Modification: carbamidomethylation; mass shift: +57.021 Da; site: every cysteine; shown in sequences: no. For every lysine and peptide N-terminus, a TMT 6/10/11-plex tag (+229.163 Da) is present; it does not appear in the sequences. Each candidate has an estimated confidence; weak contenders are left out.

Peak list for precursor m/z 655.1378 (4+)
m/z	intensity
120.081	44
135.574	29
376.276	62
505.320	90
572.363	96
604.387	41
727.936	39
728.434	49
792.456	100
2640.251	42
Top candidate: KINSELPVDEVFAIVEK
Reliability: highly likely, 90%
Molecular formula: C112[13C]12H204N23[15N]3O34 | Calculated mass: 2616.5347 Da | Error: -4.8 ppm | Intensity explained: 88% | Protein: Adenylate kinase isoenzyme 1 isoform X1 (ak1, A0AC58JIH8) | Protein's organism: Danio rerio
Peak assignments:
  376.276 y_1
  505.320 y_2
  604.387 y_3
  572.363 b_6++
  727.936 b_9++
  792.456 b_10++
  120.081 immonium F
  728.434 b_9++ M+1

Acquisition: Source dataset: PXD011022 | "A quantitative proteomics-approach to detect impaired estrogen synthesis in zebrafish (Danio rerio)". Sample source (organism): Danio rerio. Recorded for this sample: material: testis; time: 21 days exposure. Enzyme used for proteolysis: trypsin. What were the spectra measured on? Q Exactive.